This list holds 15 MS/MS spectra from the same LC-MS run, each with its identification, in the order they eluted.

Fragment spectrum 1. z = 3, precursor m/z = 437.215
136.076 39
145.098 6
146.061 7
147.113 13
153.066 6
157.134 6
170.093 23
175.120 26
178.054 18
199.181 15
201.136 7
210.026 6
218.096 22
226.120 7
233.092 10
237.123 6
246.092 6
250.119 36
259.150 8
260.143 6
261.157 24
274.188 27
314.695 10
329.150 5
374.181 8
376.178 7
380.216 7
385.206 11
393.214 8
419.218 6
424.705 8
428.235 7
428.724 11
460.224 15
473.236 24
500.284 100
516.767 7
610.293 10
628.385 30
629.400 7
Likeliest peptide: NYLATHHPDNK [0.99]
Fragment assignments:
147.113 → y1
261.157 → y2
473.236 → y4
237.123 → y4 2+
610.293 → y5
374.181 → y6 2+
424.705 → y7 2+
460.224 → y8 2+
516.767 → y9 2+
250.119 → a2
136.076 → Y immonium

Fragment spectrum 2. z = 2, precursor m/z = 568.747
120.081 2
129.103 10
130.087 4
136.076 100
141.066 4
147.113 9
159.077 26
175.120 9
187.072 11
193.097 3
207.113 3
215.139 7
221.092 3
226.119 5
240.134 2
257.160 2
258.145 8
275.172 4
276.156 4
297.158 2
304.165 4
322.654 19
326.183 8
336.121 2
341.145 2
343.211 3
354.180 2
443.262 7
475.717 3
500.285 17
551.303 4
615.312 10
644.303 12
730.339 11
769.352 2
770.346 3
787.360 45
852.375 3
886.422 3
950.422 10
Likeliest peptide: DAYGDDGPAQK [0.99]
Fragment assignments:
147.113 → y1
275.172 → y2
443.262 → y4
500.285 → y5
615.312 → y6
730.339 → y7
787.360 → y8
950.422 → y9
475.717 → y9 2+
187.072 → b2
129.103 → y1-H2O
130.087 → y1-NH3
257.160 → y2-H2O
258.145 → y2-NH3
769.352 → y8-H2O
159.077 → a2
193.097 → YG-CO internal
221.092 → YG internal
226.119 → GPA internal
297.158 → PAQ internal
336.121 → YGD internal
341.145 → DGPA internal
354.180 → GPAQ internal
136.076 → Y immonium

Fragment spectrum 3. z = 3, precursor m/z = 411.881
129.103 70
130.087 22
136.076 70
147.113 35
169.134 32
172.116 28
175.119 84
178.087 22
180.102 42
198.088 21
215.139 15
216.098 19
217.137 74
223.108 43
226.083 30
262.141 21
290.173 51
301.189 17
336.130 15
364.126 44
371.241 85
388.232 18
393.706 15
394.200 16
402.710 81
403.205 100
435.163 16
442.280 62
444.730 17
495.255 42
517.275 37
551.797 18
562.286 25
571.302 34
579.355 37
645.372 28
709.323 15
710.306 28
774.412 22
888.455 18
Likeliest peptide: MLTNEKENVR [0.99]
Fragment assignments:
175.119 → y1
388.232 → y3
517.275 → y4
645.372 → y5
774.412 → y6
888.455 → y7
444.730 → y7 2+
495.255 → y8 2+
551.797 → y9 2+
217.137 → a2

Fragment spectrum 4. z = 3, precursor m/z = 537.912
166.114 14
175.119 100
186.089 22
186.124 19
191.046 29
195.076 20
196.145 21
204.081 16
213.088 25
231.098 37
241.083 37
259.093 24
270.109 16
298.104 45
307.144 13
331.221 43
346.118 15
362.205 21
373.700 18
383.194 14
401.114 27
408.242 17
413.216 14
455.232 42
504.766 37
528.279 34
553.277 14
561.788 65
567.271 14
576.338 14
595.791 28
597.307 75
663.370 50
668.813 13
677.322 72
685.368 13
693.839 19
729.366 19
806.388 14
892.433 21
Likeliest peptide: EEC[Carbamidomethyl]ANVYSNVDRR [0.99]
Fragment assignments:
175.119 → y1
331.221 → y2
166.114 → y2 2+
373.700 → y6 2+
455.232 → y7 2+
504.766 → y8 2+
561.788 → y9 2+
597.307 → y10 2+
677.322 → y11 2+
259.093 → b2
729.366 → y6-NH3
892.433 → y7-NH3
553.277 → y9-NH3 2+
668.813 → y11-NH3 2+
241.083 → b2-H2O
401.114 → b3-H2O
231.098 → a2
186.089 → AN internal
346.118 → C[Carbamidomethyl]AN internal

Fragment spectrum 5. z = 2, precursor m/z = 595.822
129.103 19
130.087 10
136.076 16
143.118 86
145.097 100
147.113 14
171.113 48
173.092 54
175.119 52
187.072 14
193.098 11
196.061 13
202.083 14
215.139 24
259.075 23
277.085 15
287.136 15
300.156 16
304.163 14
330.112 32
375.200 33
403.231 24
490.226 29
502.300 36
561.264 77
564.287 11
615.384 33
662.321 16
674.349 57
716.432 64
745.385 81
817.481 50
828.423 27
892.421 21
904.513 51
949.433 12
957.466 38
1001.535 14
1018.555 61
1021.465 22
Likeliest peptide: TANSTTLVVER [0.99]
Fragment assignments:
175.119 → y1
304.163 → y2
403.231 → y3
502.300 → y4
615.384 → y5
716.432 → y6
817.481 → y7
904.513 → y8
1018.555 → y9
173.092 → b2
287.136 → b3
1001.535 → y9-NH3
145.097 → a2
202.083 → NS internal
215.139 → TL internal
Likely co-fragmented peptide: AVEM[Oxidation]ALADAER/2 at m/z 596.29, with b2 171.113, b3 300.156, y3 375.200, y4 490.226, y5 561.264, y6 674.349, y7 745.385, y8 892.421, y9 1021.465

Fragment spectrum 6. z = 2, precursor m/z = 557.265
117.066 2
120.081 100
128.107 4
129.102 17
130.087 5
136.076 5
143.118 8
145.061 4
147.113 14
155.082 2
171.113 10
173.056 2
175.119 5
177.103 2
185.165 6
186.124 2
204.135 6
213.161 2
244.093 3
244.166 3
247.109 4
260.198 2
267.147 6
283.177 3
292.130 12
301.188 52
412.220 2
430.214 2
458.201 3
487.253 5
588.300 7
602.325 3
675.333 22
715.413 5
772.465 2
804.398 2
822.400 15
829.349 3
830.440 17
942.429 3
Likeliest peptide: SGFFSTGEPGK [0.99]
Fragment assignments:
147.113 → y1
204.135 → y2
301.188 → y3
487.253 → y5
588.300 → y6
675.333 → y7
822.400 → y8
145.061 → b2
292.130 → b3
129.102 → y1-H2O
130.087 → y1-NH3
186.124 → y2-H2O
283.177 → y3-H2O
412.220 → y4-H2O
804.398 → y8-H2O
117.066 → a2
155.082 → PG internal
120.081 → F immonium

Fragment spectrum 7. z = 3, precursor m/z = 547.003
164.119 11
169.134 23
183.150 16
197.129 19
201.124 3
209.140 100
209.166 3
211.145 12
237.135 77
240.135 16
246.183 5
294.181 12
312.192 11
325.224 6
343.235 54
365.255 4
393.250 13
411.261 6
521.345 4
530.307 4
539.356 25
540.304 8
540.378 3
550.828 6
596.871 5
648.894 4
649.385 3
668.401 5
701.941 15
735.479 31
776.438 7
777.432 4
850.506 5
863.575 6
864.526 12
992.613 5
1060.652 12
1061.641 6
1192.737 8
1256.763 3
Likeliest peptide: HVPITVEKPVPVPVK [0.99]
Fragment assignments:
246.183 → y2
343.235 → y3
539.356 → y5
735.479 → y7
863.575 → y8
992.613 → y9
1192.737 → y11
596.871 → y11 2+
701.941 → y13 2+
237.135 → b2
776.438 → b7
550.828 → b10 2+
648.894 → b12 2+
325.224 → y3-H2O
530.307 → b5-H2O
209.140 → a2
169.134 → VP-CO internal
183.150 → PI-CO internal
197.129 → VP internal
201.124 → TV internal
211.145 → PI internal
294.181 → PVP internal
312.192 → PIT internal
393.250 → PVPV internal
411.261 → VPIT internal
540.304 → PITVE internal
668.401 → PITVEK internal

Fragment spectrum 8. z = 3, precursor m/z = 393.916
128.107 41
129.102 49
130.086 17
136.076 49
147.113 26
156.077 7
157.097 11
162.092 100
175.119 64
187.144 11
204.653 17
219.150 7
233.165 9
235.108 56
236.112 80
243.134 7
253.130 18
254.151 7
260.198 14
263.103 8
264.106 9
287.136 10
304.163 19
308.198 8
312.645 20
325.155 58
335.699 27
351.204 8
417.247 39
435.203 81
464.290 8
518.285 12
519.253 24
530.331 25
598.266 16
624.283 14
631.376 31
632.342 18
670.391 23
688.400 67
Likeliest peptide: IKPPLIEEIK [0.90]
Fragment assignments:
147.113 → y1
260.198 → y2
518.285 → y4
631.376 → y5
129.102 → y1-H2O
130.086 → y1-NH3

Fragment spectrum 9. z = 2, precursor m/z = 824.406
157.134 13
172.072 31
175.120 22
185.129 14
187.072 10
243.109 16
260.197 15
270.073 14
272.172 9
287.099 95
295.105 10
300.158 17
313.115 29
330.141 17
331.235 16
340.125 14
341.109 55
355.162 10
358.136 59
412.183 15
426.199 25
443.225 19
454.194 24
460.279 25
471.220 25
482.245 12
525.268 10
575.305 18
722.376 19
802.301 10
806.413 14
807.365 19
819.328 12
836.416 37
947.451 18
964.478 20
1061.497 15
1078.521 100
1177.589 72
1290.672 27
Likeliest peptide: GNDALVNQNFDEAIK [0.99]
Fragment assignments:
260.197 → y2
331.235 → y3
460.279 → y4
575.305 → y5
722.376 → y6
836.416 → y7
964.478 → y8
1078.521 → y9
1177.589 → y10
1290.672 → y11
172.072 → b2
287.099 → b3
358.136 → b4
471.220 → b5
947.451 → y8-NH3
1061.497 → y9-NH3
270.073 → b3-NH3
340.125 → b4-H2O
341.109 → b4-NH3
454.194 → b5-NH3
330.141 → a4
443.225 → a5
157.134 → AL-CO internal
185.129 → AL internal
187.072 → DA internal
243.109 → NQ internal
300.158 → DAL internal

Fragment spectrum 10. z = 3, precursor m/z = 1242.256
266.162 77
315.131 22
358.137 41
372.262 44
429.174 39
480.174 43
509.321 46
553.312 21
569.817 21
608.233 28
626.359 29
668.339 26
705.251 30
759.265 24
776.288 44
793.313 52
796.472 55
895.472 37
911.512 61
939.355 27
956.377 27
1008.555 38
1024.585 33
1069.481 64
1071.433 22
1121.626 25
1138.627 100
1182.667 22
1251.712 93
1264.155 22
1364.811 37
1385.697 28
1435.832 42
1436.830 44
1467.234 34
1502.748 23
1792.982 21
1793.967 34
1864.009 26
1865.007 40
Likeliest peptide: YSNDQNAYDQYNSNALANNEAIINIDTSVHKPK [0.90]
Fragment assignments:
372.262 → y3
509.321 → y4
796.472 → y7
1024.585 → y9
1138.627 → y10
569.817 → y10 2+
1251.712 → y11
626.359 → y11 2+
1435.832 → y13
1864.009 → y17
480.174 → b4
608.233 → b5
793.313 → b7
956.377 → b8
705.251 → b6-NH3
776.288 → b7-NH3
939.355 → b8-NH3
266.162 → HK internal
315.131 → NEA internal
358.137 → NDQ internal
429.174 → DQNA internal
1436.830 → y13 iso1
1865.007 → y17 iso1

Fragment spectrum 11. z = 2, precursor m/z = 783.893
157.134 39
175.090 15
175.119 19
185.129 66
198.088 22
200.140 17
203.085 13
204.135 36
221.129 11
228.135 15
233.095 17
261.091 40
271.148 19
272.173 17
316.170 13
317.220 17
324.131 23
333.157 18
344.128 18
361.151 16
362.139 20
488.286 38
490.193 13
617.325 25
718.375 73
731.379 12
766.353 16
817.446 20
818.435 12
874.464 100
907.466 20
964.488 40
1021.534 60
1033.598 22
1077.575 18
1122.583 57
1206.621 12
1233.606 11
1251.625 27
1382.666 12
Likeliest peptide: LAMETFGVTEGNIGK [0.90]
Fragment assignments:
204.135 → y2
317.220 → y3
488.286 → y5
617.325 → y6
718.375 → y7
817.446 → y8
874.464 → y9
1021.534 → y10
1122.583 → y11
1251.625 → y12
1382.666 → y13
185.129 → b2
316.170 → b3
1233.606 → y12-H2O
157.134 → a2
175.090 → AM-CO internal
200.140 → NI-CO internal
203.085 → AM internal
228.135 → NI internal
233.095 → ME-CO internal
261.091 → ME internal
344.128 → MET-H2O internal
362.139 → MET internal

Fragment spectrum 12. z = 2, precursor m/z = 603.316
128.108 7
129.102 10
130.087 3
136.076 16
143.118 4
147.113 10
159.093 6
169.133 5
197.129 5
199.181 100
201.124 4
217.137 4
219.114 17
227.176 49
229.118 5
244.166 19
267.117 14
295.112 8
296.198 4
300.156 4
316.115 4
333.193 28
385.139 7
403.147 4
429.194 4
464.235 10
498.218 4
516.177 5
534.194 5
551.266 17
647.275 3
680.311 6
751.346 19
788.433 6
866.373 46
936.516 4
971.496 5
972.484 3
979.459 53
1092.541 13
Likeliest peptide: ILIDAESMWK [0.99]
Fragment assignments:
147.113 → y1
333.193 → y2
464.235 → y3
551.266 → y4
680.311 → y5
751.346 → y6
866.373 → y7
979.459 → y8
1092.541 → y9
227.176 → b2
129.102 → y1-H2O
130.087 → y1-NH3
199.181 → a2
201.124 → ID-CO internal
229.118 → ID internal
300.156 → IDA internal
316.115 → DAE internal
403.147 → DAES internal
159.093 → W immonium

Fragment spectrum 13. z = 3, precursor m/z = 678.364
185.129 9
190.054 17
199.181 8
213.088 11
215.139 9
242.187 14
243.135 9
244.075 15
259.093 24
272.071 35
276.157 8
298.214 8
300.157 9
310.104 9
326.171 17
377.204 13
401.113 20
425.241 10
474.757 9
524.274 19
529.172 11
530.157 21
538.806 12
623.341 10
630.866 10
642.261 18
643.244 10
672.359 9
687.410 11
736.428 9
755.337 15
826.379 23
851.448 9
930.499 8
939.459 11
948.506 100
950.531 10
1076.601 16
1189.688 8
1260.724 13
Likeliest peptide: QC[Carbamidomethyl]EEIIALKPDIVFTEK [0.90]
Fragment assignments:
276.157 → y2
377.204 → y3
524.274 → y4
623.341 → y5
736.428 → y6
851.448 → y7
948.506 → y8
474.757 → y8 2+
1076.601 → y9
538.806 → y9 2+
1189.688 → y10
1260.724 → y11
630.866 → y11 2+
687.410 → y12 2+
930.499 → y8-H2O
272.071 → b2-NH3
401.113 → b3-NH3
529.172 → b4-H2O
530.157 → b4-NH3
642.261 → b5-H2O
643.244 → b5-NH3
755.337 → b6-H2O
826.379 → b7-H2O
939.459 → b8-H2O
672.359 → prec-H2O 3+
185.129 → IA internal
213.088 → PD internal
215.139 → EI-CO internal
242.187 → LK internal
243.135 → EI internal
259.093 → EE internal
298.214 → IIA internal
326.171 → PDI internal
425.241 → PDIV internal

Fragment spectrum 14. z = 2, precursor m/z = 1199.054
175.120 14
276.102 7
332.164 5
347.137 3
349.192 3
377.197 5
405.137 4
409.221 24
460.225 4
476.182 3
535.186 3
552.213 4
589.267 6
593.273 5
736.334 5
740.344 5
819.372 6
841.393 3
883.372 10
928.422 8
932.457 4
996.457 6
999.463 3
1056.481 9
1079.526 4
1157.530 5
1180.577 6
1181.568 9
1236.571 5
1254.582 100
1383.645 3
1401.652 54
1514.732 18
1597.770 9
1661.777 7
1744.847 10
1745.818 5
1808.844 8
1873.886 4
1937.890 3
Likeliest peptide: LAM[Oxidation]QEFM[Oxidation]IFPTGASTFSEAMR [0.99]
Fragment assignments:
175.120 → y1
377.197 → y3
593.273 → y5
740.344 → y6
841.393 → y7
928.422 → y8
999.463 → y9
1056.481 → y10
1157.530 → y11
1254.582 → y12
1401.652 → y13
1514.732 → y14
1661.777 → y15
1808.844 → y16
1937.890 → y17
332.164 → b3
460.225 → b4
589.267 → b5
736.334 → b6
883.372 → b7
996.457 → b8
1236.571 → y12-H2O
1383.645 → y13-H2O
1597.770 → y15-CH4SO
1744.847 → y16-CH4SO
1873.886 → y17-CH4SO
819.372 → b7-CH4SO
932.457 → b8-CH4SO
1079.526 → b9-CH4SO
276.102 → M[Oxidation]Q internal
347.137 → AM[Oxidation]Q internal
476.182 → AM[Oxidation]QE internal
552.213 → M[Oxidation]QEF internal

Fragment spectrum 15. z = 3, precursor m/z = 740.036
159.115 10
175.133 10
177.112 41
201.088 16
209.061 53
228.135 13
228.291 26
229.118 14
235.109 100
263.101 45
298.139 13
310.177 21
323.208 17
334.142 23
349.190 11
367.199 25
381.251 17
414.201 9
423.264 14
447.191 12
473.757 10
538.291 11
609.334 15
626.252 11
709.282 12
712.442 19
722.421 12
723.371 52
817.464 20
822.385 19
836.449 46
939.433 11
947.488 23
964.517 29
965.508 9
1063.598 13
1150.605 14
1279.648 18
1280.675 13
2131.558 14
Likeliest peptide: DFAEYTLVESVQINADLYK [0.99]
Fragment assignments:
310.177 → y2
423.264 → y3
538.291 → y4
609.334 → y5
723.371 → y6
836.449 → y7
964.517 → y8
1063.598 → y9
1150.605 → y10
1279.648 → y11
263.101 → b2
334.142 → b3
626.252 → b5
939.433 → b8
947.488 → y8-NH3
473.757 → y8-H2O 2+
709.282 → b6-H2O
822.385 → b7-H2O
235.109 → a2
201.088 → AE internal
228.135 → VQ internal
229.118 → VE internal
414.201 → INAD internal

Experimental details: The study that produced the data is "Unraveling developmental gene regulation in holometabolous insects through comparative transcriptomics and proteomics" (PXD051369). The sample analysed here came from Bombyx mori. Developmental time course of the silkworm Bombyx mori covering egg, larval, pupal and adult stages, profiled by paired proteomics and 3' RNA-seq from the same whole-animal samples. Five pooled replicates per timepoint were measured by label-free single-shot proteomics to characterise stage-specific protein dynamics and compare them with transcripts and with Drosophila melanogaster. The digestion used trypsin. How were the spectra acquired? On Orbitrap Exploris 480, using HCD.